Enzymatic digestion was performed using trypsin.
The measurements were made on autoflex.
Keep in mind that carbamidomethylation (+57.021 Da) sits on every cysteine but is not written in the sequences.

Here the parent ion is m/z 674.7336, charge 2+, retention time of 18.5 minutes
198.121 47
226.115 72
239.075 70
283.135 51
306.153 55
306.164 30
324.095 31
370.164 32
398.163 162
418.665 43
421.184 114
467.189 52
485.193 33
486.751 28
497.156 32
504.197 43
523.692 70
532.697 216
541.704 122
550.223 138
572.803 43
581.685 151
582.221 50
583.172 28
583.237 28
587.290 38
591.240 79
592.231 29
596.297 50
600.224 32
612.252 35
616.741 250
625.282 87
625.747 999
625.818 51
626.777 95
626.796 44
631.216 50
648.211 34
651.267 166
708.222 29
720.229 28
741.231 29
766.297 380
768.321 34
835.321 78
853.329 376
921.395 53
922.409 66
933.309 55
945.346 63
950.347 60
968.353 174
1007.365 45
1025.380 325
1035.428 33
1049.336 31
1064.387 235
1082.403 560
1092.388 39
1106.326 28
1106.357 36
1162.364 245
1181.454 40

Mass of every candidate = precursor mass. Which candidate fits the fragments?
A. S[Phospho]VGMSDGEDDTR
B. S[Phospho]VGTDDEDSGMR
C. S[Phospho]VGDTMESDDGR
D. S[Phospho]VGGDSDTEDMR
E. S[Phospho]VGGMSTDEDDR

It is D, S[Phospho]VGGDSDTEDMR.

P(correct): 0.99
Fragment annotation: 625.747 parent-H3PO4++ | 1082.403 y10 | 766.297 y6 | 853.329 y7 | 1025.380 y9 | 1064.387 y10-H2O | 532.697 y10-H2O++ | 968.353 y8 | 651.267 y5 | 398.163 b5-H3PO4 | 550.223 y4 | 541.704 y10++ | 421.184 y3 | 591.240 y11++ | 835.321 y7-H2O | 226.115 b3-H3PO4 | 239.075 a2 | 945.346 b10-H3PO4 | 950.347 y8-H2O | 283.135 b4-H3PO4 | 582.221 y11-H2O++ | 1007.365 y9-H2O | 418.665 y7-NH3++ | 504.197 y9-H2O++ | 1181.454 y11 | 485.193 b6-H3PO4 | 600.224 b7-H3PO4 | 324.095 b3 | 306.164 y2 | 583.172 b6